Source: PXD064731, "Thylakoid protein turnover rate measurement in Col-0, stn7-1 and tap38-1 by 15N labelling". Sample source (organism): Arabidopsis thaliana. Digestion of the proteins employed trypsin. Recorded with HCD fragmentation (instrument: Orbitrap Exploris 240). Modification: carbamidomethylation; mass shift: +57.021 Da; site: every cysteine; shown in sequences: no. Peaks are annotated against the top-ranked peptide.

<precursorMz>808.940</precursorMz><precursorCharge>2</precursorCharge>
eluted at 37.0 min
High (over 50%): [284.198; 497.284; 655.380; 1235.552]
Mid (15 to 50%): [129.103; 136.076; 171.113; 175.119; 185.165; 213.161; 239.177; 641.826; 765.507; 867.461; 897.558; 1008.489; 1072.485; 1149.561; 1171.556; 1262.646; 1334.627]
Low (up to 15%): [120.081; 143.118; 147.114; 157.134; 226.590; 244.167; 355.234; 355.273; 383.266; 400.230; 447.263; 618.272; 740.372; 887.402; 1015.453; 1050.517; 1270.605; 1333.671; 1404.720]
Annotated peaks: [(147.114, "y1"), (655.380, "y7"), (867.461, "y9"), (1149.561, "y12"), (1262.646, "y13"), (1333.671, "y14"), (1404.720, "y15"), (213.161, "b2"), (284.198, "b3"), (355.234, "b4"), (129.103, "y1-H2O"), (185.165, "a2")]
Peptide: LVAAID[-18.0106]GQPDPGGPTVK
P(correct): 0.40
Other possibilities: none